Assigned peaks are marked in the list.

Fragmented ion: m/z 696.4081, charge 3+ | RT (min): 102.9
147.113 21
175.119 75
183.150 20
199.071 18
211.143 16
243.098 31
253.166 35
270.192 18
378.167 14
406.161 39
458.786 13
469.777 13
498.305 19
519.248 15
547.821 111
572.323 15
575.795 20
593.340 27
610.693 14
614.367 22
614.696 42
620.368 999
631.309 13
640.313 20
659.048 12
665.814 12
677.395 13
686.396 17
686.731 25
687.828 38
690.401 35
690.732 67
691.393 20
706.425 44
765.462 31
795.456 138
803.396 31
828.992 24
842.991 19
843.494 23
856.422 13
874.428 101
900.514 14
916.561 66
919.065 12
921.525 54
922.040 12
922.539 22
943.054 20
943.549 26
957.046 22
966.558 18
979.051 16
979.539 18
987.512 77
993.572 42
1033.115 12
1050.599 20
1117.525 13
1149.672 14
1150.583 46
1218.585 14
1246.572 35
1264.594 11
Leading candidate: not identified
Precursor neutral mass: 2086.202 Da

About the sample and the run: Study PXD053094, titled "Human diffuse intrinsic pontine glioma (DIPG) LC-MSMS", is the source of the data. The sample was prepared from Homo sapiens. Experimental condition: material: anti-Flag immunoprecipitate from whole-cell lysate; extract: Flag affinity pull-down, SDS-PAGE gel bands. The protease used was trypsin. Acquired on Q Exactive HF with HCD.